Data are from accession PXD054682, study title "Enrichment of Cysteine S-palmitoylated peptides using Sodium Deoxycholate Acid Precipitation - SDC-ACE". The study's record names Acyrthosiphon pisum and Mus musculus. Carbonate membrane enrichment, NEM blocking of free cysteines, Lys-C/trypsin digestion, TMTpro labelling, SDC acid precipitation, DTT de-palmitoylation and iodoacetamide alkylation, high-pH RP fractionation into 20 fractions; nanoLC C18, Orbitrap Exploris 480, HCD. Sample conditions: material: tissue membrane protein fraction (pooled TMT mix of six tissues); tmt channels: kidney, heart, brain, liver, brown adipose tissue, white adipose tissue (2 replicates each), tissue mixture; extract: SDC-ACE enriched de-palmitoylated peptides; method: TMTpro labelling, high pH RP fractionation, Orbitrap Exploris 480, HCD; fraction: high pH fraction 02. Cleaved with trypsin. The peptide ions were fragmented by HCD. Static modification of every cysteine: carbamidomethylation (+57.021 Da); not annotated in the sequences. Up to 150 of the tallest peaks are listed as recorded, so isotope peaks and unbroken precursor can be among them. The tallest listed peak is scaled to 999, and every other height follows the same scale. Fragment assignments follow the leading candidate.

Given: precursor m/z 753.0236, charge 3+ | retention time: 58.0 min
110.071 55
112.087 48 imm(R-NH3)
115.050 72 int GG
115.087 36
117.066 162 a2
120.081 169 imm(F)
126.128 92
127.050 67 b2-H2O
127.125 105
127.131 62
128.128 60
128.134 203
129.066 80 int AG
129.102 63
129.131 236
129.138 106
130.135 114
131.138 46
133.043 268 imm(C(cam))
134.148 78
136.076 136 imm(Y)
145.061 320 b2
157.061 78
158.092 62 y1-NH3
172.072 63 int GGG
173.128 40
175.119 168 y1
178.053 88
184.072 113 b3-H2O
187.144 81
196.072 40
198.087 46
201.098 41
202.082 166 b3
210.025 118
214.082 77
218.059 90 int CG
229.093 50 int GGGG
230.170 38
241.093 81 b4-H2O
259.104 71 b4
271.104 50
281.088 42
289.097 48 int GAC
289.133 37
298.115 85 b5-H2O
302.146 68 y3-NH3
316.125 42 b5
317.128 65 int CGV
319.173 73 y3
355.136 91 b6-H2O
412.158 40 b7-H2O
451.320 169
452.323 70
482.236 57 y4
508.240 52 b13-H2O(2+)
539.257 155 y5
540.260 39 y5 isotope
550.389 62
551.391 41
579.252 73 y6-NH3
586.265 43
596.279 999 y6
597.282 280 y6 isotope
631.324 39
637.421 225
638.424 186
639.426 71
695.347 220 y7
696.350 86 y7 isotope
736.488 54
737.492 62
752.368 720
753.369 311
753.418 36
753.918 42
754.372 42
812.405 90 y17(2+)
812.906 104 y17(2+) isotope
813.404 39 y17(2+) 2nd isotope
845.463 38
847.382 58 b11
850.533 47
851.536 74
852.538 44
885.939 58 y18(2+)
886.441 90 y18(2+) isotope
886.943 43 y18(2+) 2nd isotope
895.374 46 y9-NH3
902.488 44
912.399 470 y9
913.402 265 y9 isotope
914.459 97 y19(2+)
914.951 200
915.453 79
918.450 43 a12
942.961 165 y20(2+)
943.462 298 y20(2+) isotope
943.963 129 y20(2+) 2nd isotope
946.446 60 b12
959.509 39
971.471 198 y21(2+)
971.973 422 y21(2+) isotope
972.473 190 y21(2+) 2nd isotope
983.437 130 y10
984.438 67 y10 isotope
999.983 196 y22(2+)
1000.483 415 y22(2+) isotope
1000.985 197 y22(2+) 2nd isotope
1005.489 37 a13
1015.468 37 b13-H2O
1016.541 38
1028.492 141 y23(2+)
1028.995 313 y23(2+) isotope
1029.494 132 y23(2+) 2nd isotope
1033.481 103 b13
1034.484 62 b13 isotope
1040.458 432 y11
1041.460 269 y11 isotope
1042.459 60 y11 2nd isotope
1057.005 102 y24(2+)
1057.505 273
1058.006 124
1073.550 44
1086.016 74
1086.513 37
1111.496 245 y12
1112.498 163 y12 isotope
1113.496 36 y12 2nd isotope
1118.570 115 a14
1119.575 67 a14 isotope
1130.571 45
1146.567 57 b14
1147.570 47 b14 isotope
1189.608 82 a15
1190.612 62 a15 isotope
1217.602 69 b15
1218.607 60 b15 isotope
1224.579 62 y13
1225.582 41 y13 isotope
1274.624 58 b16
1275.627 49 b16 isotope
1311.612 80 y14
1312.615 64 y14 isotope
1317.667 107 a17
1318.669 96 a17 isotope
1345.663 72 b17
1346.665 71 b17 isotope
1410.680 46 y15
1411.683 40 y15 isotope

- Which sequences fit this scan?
    SGGGGGGGFGRVSLAGACGVGGYGSR: confident

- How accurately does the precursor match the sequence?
  From the calculated m/z, 753.0224, an error of +1.6 ppm follows.

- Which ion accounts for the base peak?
  Assignment for m/z 596.279: y6, i.e. the last 6 residues (GGYGSR), charge 1+.

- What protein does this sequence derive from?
  Keratin, type II cytoskeletal 5 (KRT5, P13647, Homo sapiens), residues 38 to 63.

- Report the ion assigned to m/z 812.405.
  The m/z 812.405 peak is y17(2+), meaning the last 17 residues (GRVSLAGACGVGGYGSR), charge 2+.